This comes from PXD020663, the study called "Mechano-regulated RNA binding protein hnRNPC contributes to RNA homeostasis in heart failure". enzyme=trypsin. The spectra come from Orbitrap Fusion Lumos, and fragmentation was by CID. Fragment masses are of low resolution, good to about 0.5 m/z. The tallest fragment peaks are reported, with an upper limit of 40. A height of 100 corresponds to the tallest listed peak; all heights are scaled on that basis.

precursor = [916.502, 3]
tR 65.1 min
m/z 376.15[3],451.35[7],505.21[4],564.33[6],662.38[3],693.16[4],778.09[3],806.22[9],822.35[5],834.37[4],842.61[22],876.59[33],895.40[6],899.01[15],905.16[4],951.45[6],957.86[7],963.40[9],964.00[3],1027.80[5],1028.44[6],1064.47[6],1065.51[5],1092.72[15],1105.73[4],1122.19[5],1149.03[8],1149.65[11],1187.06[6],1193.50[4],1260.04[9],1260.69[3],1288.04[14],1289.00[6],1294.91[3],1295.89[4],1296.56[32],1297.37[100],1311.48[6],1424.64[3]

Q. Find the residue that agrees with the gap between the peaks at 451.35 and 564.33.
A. The distance between the peaks is 112.98, which fits the residue mass of leucine or isoleucine (L/I), 113.08.

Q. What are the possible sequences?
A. (+304.21)-AELSEGK(+304.21)C(+57.02)AELEEELK(+304.21) (99%)

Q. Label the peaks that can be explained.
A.
mz,ion
376.15,b1
451.35,y1
505.21,b2
564.33,y2
662.38,b7²⁺
778.09,b9²⁺
822.35,y4
834.37,b5
842.61,b10²⁺
899.01,b11²⁺
951.45,y5
963.40,b12²⁺
1064.47,y6
1092.72,b14²⁺
1122.19,y14²⁺
1149.03,b15²⁺
1193.50,y7
1424.64,y9